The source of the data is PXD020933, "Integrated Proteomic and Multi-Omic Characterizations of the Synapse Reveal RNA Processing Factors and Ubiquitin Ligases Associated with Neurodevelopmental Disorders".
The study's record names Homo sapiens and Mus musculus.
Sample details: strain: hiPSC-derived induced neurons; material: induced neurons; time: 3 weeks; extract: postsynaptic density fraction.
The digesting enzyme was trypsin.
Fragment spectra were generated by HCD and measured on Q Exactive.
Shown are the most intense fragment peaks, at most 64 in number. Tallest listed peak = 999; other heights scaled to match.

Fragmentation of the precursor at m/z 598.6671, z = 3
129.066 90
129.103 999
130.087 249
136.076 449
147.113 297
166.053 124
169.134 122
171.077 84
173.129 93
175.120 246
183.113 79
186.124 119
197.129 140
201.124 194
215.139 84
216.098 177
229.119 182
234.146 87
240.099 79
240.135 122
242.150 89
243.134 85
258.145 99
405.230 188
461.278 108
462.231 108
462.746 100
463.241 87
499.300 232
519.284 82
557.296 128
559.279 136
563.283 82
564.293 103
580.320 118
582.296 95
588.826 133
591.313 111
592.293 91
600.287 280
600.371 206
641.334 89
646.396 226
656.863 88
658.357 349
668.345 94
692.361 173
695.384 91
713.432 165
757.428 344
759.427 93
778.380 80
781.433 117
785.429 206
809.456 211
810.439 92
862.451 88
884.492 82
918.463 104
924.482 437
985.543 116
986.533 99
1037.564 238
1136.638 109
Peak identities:
- 147.11: y1 +K
- 234.15: y2 +S
- 461.28: y4 +VQ
- 646.40: y6 +GK
- 809.46: y7 +Y
- 405.23: y7(2+)
- 924.48: y8 +D
- 462.75: y8(2+)
- 1037.56: y9 +I
- 519.28: y9(2+)
- 1136.64: y10 +V
- 695.38: y13(2+) +GPV
- 258.15: b2 +KE
- 462.23: b4 +FG
- 559.28: b5 +P
- 658.36: b6 +V
- 757.43: b7 +V
- 985.54: b9 +ID
- 129.10: y1-18
- 130.09: y1-17
- 240.14: b2-18
- 641.33: b6-17
- 169.13: PV-28 internal
- 186.12: GK internal
- 197.13: PV internal
- 201.12: ID-28 internal
- 216.10: QS internal
- 229.12: ID internal
- 136.08: immonium Y
Putative IDs:
1. KEFGPVVIDYGKVQSK	0.99
Mods: none
Precursor mass error: +4.0 ppm
Bonds covered: 12 of 15
Precursor neutral mass: 1792.979 Da